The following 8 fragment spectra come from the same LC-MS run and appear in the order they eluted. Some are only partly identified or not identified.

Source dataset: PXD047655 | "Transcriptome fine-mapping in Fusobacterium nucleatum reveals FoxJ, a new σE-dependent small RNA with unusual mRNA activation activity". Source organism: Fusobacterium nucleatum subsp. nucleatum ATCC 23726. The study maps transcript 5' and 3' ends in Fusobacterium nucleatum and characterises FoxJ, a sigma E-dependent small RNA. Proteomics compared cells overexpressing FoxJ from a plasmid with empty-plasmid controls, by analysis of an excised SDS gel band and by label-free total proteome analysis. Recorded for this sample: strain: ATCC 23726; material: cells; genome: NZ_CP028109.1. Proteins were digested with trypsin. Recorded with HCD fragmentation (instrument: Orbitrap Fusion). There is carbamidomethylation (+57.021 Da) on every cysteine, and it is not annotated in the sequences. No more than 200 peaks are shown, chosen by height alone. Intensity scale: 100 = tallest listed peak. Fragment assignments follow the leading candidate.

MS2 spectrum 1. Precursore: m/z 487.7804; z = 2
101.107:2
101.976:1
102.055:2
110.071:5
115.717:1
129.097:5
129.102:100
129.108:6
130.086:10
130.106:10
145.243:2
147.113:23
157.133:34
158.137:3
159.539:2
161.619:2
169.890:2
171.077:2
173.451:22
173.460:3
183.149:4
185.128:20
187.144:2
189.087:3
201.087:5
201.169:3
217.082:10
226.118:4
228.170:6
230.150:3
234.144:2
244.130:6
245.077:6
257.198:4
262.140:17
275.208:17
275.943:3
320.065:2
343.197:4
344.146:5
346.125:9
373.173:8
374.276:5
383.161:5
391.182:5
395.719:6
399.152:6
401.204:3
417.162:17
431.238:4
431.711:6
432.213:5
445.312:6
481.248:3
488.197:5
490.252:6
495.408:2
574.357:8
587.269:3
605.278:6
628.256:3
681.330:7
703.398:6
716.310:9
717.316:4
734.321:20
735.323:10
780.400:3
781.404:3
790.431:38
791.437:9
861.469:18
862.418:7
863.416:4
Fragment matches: 147.11 = y1, 275.21 = y2, 374.28 = y3, 445.31 = y4, 574.36 = y5, 703.40 = y6, 790.43 = y7, 395.72 = y7++, 861.47 = y8, 431.24 = y8++, 185.13 = b2, 401.20 = b4, 129.10 = y1-H2O, 130.09 = y1-NH3, 257.20 = y2-H2O, 343.20 = y6-H2O++, 157.13 = a2, 346.13 = int SEE, 417.16 = int ASEE, 101.11 = imm K, 102.06 = imm E, 130.11 = y1-H2O isotope, 158.14 = a2 isotope, 791.44 = y7 isotope
Best hit: LASEEAVKK 0.99
Mods: none
Formula: C42H75N11O15
Precursor error: +1.9 ppm
Intensity explained: 58%
Taxon: Fusobacterium nucleatum
Observed mass: 973.546 Da

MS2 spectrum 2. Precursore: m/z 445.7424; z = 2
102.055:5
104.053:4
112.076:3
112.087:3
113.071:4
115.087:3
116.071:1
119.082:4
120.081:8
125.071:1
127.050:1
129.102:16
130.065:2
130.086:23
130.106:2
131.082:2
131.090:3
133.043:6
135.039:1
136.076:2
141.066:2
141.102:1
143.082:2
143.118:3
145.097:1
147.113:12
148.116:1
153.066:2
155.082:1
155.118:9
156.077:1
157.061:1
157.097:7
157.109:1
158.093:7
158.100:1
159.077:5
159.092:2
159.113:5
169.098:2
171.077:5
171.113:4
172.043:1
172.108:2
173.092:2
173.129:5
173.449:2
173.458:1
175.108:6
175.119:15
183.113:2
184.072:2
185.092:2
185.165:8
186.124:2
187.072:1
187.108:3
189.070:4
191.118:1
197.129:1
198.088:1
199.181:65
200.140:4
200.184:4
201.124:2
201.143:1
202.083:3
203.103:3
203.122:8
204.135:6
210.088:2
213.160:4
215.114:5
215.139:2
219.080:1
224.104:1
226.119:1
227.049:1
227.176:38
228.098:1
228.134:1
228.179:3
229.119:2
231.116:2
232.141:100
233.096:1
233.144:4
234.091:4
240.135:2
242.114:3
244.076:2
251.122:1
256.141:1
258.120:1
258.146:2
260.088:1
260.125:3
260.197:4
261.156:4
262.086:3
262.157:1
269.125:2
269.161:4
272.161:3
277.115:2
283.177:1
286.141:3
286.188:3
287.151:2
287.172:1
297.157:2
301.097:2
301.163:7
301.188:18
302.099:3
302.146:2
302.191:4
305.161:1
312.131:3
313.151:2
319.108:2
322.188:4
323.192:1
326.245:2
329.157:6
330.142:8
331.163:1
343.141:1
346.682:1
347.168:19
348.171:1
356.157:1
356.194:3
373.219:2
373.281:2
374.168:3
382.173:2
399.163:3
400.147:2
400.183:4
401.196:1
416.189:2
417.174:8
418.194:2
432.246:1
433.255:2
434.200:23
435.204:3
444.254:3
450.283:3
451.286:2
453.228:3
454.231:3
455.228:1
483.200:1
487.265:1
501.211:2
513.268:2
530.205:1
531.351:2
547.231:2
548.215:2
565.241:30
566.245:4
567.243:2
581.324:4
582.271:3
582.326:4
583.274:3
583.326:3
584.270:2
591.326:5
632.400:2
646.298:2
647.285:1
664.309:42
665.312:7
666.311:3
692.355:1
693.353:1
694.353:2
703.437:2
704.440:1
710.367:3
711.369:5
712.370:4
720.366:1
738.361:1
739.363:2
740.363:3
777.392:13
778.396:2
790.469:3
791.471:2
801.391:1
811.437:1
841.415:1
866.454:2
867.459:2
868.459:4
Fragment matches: 175.12 = y1, 232.14 = y2, 347.17 = y3, 434.20 = y4, 565.24 = y5, 664.31 = y6, 777.39 = y7, 227.18 = b2, 326.25 = b3, 157.11 = y1-H2O, 158.09 = y1-NH3, 215.11 = y2-NH3, 329.16 = y3-H2O, 330.14 = y3-NH3, 416.19 = y4-H2O, 417.17 = y4-NH3, 547.23 = y5-H2O, 548.22 = y5-NH3, 646.30 = y6-H2O, 647.29 = y6-NH3, 199.18 = a2, 185.17 = int LV-CO, 203.12 = int VM-CO, 213.16 = int LV, 219.08 = int MS, 231.12 = int VM, 260.09 = int SN[+0.9840]G, 104.05 = imm M, 112.09 = imm R-NH3, 200.18 = a2 isotope, 228.18 = b2 isotope, 233.14 = y2 isotope, 348.17 = y3 isotope, 435.20 = y4 isotope, 566.25 = y5 isotope, 567.24 = y5 2nd isotope, 665.31 = y6 isotope, 666.31 = y6 2nd isotope, 778.40 = y7 isotope
Best hit: ILVMSN[+0.9840]GR 0.99
Mods: deamidation on N6
Formula: C37H67N11O12S
Precursor error: +1.2 ppm
Intensity explained: 50%
Taxon: Fusobacterium nucleatum
Observed mass: 889.470 Da

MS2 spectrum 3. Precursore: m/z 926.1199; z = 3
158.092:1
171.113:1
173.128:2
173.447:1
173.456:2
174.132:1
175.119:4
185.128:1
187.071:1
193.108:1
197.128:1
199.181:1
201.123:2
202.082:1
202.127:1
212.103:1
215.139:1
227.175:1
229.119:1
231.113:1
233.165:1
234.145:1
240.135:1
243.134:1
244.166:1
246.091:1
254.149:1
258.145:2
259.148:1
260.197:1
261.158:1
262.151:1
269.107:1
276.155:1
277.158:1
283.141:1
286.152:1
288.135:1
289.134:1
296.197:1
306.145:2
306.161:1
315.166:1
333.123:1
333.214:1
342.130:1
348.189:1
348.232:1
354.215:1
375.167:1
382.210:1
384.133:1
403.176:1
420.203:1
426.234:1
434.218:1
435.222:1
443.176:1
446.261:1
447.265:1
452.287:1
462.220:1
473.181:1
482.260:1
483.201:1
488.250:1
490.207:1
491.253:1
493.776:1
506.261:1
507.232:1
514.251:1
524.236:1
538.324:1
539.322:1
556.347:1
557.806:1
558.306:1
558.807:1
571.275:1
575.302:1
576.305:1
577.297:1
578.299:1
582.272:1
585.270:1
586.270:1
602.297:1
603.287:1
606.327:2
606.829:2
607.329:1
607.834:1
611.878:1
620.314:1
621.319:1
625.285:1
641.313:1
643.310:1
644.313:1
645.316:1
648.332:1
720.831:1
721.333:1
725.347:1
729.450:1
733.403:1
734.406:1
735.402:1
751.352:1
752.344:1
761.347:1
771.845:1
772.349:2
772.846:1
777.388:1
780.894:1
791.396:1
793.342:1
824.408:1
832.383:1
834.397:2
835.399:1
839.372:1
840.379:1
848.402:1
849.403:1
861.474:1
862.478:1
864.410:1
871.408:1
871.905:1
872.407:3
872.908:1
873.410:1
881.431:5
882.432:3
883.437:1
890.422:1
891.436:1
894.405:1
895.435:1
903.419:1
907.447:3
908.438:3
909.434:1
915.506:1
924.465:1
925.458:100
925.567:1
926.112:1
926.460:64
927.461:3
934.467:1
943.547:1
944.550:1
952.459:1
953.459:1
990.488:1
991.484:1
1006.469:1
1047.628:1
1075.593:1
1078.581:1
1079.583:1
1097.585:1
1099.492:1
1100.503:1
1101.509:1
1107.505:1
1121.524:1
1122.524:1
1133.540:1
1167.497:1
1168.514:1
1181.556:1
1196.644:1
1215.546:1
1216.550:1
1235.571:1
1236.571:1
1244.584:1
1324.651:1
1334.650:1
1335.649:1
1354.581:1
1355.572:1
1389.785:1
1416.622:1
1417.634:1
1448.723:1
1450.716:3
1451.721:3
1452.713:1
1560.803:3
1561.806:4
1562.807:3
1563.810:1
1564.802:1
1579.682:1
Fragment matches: 276.16 = y2, 462.22 = y4, 575.30 = y5, 777.39 = y7, 891.44 = y8, 1006.47 = y9, 1107.51 = y10, 1244.58 = y11, 1416.62 = y13, 1579.68 = y14, 556.35 = b5, 1097.59 = b10, 1196.64 = b11, 258.15 = y2-H2O, 1215.55 = y22-NH3++, 426.23 = b4-NH3, 539.32 = b5-NH3, 491.25 = b9-NH3++, 1079.58 = b10-H2O, 259.15 = y2-H2O isotope, 277.16 = y2 isotope, 576.31 = y5 isotope, 1417.63 = y13 isotope
Best hit: KLSNLPDETVVYN[+0.9840]GHTDNTTIGEEK via the M+1 peak 0.75 or none of these 0.25
Observed mass: 2775.338 Da (M+1 peak)

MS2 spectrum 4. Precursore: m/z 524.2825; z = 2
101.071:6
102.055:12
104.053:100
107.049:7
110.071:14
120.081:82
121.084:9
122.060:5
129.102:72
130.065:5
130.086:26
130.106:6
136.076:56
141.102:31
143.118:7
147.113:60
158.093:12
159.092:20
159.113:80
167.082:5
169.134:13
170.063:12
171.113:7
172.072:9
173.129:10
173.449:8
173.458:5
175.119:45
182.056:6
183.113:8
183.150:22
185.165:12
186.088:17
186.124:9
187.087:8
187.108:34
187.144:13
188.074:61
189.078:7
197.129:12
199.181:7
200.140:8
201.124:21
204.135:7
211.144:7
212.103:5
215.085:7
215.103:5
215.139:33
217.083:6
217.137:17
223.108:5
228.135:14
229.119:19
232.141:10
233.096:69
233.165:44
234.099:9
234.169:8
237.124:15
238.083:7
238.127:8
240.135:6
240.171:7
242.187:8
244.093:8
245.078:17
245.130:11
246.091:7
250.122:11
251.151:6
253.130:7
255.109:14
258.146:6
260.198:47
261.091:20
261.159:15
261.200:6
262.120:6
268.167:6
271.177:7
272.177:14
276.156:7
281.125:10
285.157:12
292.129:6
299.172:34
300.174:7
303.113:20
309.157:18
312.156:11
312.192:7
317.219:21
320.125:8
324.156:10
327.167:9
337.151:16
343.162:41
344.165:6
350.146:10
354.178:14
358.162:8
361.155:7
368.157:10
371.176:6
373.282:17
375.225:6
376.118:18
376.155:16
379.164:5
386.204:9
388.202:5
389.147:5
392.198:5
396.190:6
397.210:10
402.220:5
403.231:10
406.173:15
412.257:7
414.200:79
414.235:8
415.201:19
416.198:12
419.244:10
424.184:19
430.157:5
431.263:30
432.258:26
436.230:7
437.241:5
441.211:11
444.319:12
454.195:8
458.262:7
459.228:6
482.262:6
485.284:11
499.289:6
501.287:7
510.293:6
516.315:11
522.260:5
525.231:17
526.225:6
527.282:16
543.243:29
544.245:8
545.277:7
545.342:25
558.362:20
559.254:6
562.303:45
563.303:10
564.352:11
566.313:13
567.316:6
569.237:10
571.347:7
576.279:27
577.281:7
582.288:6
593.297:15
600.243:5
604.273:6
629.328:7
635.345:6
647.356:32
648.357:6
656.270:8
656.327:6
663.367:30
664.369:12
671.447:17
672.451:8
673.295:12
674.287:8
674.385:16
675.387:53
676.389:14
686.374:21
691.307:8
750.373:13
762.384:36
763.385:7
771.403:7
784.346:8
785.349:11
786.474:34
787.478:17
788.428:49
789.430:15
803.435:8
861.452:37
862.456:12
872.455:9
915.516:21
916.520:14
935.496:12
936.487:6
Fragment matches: 147.11 = y1, 260.20 = y2, 373.28 = y3, 444.32 = y4, 558.36 = y5, 671.45 = y6, 786.47 = y7, 915.52 = y8, 458.26 = y8++, 261.09 = b2, 376.12 = b3, 674.29 = b6, 129.10 = y1-H2O, 130.09 = y1-NH3, 242.19 = y2-H2O, 656.27 = b6-H2O, 233.10 = a2, 102.06 = imm E, 104.05 = imm M, 130.11 = y1-H2O isotope, 234.10 = a2 isotope, 261.20 = y2 isotope, 672.45 = y6 isotope, 787.48 = y7 isotope, 916.52 = y8 isotope
Best hit: MEDINAILK via the M+1 peak 0.99
Mods: none
Formula: C45H79N11O15S
Intensity explained: 20%
Taxon: Fusobacterium nucleatum
Observed mass: 1046.550 Da (M+1 peak)

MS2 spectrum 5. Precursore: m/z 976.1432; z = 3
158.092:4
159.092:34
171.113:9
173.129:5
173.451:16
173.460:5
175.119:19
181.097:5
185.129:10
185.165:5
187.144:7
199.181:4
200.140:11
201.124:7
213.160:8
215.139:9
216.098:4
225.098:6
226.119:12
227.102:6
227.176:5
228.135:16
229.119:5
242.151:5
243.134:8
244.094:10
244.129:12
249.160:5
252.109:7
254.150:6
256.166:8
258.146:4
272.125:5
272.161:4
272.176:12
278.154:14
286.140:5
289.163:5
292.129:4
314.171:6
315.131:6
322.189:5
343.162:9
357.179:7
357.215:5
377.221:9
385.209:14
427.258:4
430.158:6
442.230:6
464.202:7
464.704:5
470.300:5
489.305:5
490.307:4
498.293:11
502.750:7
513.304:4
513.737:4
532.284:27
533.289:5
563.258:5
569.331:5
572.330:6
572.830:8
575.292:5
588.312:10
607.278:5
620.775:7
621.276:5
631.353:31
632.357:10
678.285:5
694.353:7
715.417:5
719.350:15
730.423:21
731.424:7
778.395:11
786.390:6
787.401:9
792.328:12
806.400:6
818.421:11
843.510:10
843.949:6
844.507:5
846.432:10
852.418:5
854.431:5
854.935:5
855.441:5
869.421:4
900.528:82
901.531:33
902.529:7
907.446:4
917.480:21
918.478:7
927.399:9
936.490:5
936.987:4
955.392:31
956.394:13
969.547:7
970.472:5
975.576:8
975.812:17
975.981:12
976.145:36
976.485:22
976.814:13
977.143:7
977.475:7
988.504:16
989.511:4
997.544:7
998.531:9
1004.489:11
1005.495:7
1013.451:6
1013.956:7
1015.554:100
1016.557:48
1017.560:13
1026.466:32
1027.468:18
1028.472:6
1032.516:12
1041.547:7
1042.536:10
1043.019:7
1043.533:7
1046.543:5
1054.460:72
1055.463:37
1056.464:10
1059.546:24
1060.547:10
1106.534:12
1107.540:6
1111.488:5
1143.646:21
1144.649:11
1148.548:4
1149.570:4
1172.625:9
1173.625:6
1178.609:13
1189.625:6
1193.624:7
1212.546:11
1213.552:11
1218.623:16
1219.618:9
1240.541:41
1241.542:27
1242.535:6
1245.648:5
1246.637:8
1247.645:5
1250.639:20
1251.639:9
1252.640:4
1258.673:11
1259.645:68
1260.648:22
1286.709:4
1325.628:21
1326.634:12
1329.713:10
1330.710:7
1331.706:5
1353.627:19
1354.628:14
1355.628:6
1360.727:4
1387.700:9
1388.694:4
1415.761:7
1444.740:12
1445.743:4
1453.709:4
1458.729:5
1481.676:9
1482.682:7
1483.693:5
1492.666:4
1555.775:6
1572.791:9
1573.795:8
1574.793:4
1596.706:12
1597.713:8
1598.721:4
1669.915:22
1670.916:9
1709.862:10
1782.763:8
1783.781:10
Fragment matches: 175.12 = y1, 532.28 = y5, 631.35 = y6, 730.42 = y7, 843.51 = y8, 900.53 = y9, 1015.55 = y10, 1143.65 = y11, 572.33 = y11++, 1258.67 = y12, 1329.71 = y13, 1444.74 = y14, 1572.79 = y15, 936.49 = y17++, 292.13 = b2, 563.26 = b4, 678.29 = b5, 792.33 = b6, 955.39 = b7, 1054.46 = b8, 1240.54 = b9, 620.78 = b9++, 1353.63 = b10, 1481.68 = b11, 1596.71 = b12, 1782.76 = b14, 1013.45 = b16++, 158.09 = y1-NH3, 997.54 = y10-H2O, 998.53 = y10-NH3, 1555.78 = y15-NH3, 778.40 = y15-NH3++, 927.40 = a7, 1026.47 = a8, 1212.55 = a9, 1325.63 = a10, 975.81 = precursor+++, 171.11 = int GL, 185.17 = int LV-CO, 213.16 = int LV, 216.10 = int QD-CO, 242.15 = int IQ, 244.09 = int QD, 244.13 = int DK, 256.17 = int VVG, 258.15 = int VGT, 286.14 = int N[+0.9840]GL, 315.13 = int QDA, 357.18 = int IQD, 357.22 = int VVGT, 385.21 = int N[+0.9840]GLV, 430.16 = int QDAD, 159.09 = imm W, 533.29 = y5 isotope, 572.83 = y11++ isotope, 621.28 = b9++ isotope, 632.36 = y6 isotope, 731.42 = y7 isotope, 844.51 = y8 isotope, 901.53 = y9 isotope, 902.53 = y9 2nd isotope, 936.99 = y17++ isotope, 956.39 = b7 isotope, 976.15 = precursor+++ isotope, 976.49 = precursor+++ 2nd isotope, 976.81 = precursor+++ 3rd isotope, 1013.96 = b16++ isotope, 1016.56 = y10 isotope, 1017.56 = y10 2nd isotope, 1027.47 = a8 isotope, 1028.47 = a8 2nd isotope, 1055.46 = b8 isotope, 1056.46 = b8 2nd isotope, 1144.65 = y11 isotope, 1213.55 = a9 isotope, 1241.54 = b9 isotope, 1242.54 = b9 2nd isotope, 1326.63 = a10 isotope, 1330.71 = y13 isotope, 1331.71 = y13 2nd isotope, 1354.63 = b10 isotope, 1355.63 = b10 2nd isotope, 1445.74 = y14 isotope, 1482.68 = b11 isotope, 1483.69 = b11 2nd isotope, 1573.80 = y15 isotope, 1574.79 = y15 2nd isotope, 1597.71 = b12 isotope, 1598.72 = b12 2nd isotope, 1783.78 = b14 isotope
Best hit: YQDRDNYVWIQDADKN[+0.9840]GLVVGTQAR via the M+1 peak 0.90
Mods: deamidation on N16
Formula: C127H193N37O43
Intensity explained: 59%
Taxon: Fusobacterium nucleatum
Observed mass: 2925.408 Da (M+1 peak)

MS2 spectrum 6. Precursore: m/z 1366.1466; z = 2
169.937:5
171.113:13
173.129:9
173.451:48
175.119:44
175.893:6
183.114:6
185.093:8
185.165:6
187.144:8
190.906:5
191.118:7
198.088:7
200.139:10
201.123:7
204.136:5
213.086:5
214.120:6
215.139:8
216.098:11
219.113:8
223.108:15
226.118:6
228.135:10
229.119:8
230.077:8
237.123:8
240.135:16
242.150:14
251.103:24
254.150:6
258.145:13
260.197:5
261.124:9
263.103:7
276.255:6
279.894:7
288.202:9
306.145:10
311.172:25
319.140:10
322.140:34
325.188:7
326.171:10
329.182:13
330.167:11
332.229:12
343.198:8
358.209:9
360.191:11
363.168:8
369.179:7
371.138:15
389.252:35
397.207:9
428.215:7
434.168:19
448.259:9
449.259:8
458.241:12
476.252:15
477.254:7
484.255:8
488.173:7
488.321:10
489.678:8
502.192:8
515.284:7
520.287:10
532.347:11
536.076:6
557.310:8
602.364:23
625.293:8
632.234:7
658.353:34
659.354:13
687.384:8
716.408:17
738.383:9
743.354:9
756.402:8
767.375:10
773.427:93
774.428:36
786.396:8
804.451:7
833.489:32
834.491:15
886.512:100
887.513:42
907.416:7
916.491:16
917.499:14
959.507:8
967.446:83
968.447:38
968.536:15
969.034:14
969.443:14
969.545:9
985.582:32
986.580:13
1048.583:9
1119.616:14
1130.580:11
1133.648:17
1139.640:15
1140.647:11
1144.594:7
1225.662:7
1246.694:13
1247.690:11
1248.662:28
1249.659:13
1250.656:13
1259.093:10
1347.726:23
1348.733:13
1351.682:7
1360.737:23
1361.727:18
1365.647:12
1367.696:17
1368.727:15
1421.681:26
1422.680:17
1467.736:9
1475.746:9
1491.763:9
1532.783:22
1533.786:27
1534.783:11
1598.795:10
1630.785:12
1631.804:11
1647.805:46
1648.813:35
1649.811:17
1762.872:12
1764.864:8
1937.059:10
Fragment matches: 175.12 = y1, 288.20 = y2, 389.25 = y3, 488.32 = y4, 602.36 = y5, 716.41 = y6, 773.43 = y7, 886.51 = y8, 985.58 = y9, 1246.69 = y11, 1360.74 = y12, 738.38 = y13++, 1532.78 = y14, 1647.81 = y15, 251.10 = b2, 322.14 = b3, 756.40 = y7-NH3, 1630.79 = y15-NH3, 223.11 = a2, 1365.65 = precursor++, 311.17 = int NTI-H2O, 319.14 = int FGN, 329.18 = int NTI, 330.17 = int TIN[+0.9840], 434.17 = int FGND, 774.43 = y7 isotope, 887.51 = y8 isotope, 986.58 = y9 isotope, 1247.69 = y11 isotope, 1533.79 = y14 isotope, 1534.78 = y14 2nd isotope, 1648.81 = y15 isotope, 1649.81 = y15 2nd isotope
Best hit: SYAFGNDNTIN[+0.9840]GDNNFVLGNNVTIR via the M+1 peak 0.90
Mods: deamidation on N11
Formula: C117H176N34O42
Intensity explained: 40%
Taxon: Fusobacterium nucleatum
Observed mass: 2730.279 Da (M+1 peak)

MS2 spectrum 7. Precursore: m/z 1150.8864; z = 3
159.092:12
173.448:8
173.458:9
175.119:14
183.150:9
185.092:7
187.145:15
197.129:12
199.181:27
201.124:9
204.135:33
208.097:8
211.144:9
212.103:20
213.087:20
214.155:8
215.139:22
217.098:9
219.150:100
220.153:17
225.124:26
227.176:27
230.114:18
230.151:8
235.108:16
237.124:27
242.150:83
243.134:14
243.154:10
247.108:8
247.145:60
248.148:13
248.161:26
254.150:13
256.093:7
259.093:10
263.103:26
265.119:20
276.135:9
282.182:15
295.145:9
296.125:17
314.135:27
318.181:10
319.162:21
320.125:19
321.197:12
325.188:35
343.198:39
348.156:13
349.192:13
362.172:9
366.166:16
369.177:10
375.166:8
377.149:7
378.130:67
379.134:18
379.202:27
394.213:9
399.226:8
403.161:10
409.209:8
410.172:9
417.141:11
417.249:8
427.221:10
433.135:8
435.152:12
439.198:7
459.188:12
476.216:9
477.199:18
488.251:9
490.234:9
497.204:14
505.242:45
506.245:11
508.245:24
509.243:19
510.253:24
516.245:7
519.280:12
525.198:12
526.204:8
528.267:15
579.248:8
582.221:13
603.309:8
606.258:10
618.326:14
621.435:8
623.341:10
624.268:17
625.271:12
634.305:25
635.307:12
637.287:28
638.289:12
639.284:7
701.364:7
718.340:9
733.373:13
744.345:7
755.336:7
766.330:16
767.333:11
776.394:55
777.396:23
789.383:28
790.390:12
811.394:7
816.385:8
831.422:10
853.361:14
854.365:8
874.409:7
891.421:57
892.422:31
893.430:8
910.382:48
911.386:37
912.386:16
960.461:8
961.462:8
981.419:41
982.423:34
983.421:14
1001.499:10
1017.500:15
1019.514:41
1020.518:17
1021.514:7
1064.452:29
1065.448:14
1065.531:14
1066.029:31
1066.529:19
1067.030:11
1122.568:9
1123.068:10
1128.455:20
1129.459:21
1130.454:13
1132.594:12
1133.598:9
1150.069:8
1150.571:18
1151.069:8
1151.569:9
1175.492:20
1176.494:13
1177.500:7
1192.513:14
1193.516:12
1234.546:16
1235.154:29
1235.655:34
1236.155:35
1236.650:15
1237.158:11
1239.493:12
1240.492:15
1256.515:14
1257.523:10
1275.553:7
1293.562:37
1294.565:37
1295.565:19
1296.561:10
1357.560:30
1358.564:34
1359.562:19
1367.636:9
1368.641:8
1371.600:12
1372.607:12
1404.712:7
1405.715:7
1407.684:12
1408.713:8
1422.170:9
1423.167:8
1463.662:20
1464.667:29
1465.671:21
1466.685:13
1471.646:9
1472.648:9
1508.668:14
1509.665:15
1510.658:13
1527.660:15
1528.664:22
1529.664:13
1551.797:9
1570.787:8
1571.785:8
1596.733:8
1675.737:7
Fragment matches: 204.14 = y2, 319.16 = y3, 505.24 = y4, 618.33 = y5, 776.39 = y7, 891.42 = y8, 1019.51 = y9, 1132.59 = y10, 1570.79 = y13, 242.15 = b2, 343.20 = b3, 701.36 = y6-H2O, 1001.50 = y9-H2O, 225.12 = b2-NH3, 325.19 = b3-H2O, 488.25 = b4-H2O, 214.16 = a2, 296.13 = int TPD-H2O, 314.14 = int TPD, 348.16 = int TYT-H2O, 362.17 = int YTP, 366.17 = int TYT, 427.22 = int PDTL, 439.20 = int YFQ, 477.20 = int YTPD, 516.25 = int TIWD, 528.27 = int PDTLT, 159.09 = imm W, 243.15 = b2 isotope, 506.25 = y4 isotope, 777.40 = y7 isotope, 892.42 = y8 isotope, 893.43 = y8 2nd isotope, 1020.52 = y9 isotope, 1021.51 = y9 2nd isotope, 1133.60 = y10 isotope, 1571.79 = y13 isotope
Best hit: IQTYTPDTLTLNCNNEYFQIKDGTIWDGK via the M+2 peak 0.30 or IQTYTPDTLTLNCNN[+0.9840]EYFQIKDGTIWDGK via the M+1 peak 0.20 or IQTYTPDTLTLNCN[+0.9840]NEYFQIKDGTIWDGK via the M+1 peak 0.15 or IQTYTPDTLTLN[+0.9840]CNNEYFQIKDGTIWDGK via the M+1 peak 0.15 or none of these 0.20
A deamidated peptide is hard to tell from a heavier isotope of the unmodified one.
Taxon: Fusobacterium nucleatum
Observed mass: 3449.637 Da (M+2 peak)

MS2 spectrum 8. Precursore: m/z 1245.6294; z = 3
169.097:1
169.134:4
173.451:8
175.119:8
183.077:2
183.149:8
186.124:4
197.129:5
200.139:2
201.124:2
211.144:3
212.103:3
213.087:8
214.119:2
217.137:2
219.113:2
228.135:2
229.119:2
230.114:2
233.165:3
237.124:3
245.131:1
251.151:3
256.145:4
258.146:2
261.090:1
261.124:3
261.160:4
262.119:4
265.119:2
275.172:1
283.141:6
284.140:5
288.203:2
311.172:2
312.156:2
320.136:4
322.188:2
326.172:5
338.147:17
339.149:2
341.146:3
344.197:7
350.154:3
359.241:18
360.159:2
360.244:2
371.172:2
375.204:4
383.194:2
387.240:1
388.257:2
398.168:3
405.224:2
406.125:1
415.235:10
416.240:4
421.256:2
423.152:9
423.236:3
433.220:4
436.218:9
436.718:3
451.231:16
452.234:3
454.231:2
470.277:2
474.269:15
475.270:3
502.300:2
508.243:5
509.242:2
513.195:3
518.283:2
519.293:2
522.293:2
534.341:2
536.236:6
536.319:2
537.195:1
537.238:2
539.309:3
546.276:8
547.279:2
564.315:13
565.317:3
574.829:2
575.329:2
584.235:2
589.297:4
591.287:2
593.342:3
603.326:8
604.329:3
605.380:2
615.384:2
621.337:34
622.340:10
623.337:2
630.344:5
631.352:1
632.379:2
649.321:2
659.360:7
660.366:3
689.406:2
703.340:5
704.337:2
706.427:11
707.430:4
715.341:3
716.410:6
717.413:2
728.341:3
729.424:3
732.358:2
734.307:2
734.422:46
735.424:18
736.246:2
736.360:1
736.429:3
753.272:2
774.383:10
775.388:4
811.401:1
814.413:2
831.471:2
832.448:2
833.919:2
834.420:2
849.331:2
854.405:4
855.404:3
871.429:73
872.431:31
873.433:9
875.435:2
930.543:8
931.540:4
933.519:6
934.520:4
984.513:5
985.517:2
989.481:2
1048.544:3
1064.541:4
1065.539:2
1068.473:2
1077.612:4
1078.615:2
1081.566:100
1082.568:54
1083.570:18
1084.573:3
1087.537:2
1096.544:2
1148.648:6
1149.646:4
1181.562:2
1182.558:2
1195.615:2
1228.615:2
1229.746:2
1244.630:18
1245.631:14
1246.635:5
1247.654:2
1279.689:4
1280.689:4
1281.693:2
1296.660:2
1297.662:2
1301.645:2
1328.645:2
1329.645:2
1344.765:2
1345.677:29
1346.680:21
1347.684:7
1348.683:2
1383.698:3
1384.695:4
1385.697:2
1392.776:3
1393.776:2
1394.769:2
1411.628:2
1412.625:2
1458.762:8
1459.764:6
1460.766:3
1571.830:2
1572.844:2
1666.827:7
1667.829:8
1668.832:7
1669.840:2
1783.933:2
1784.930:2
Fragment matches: nothing assigned
Best hit: none found
Observed mass: 3733.866 Da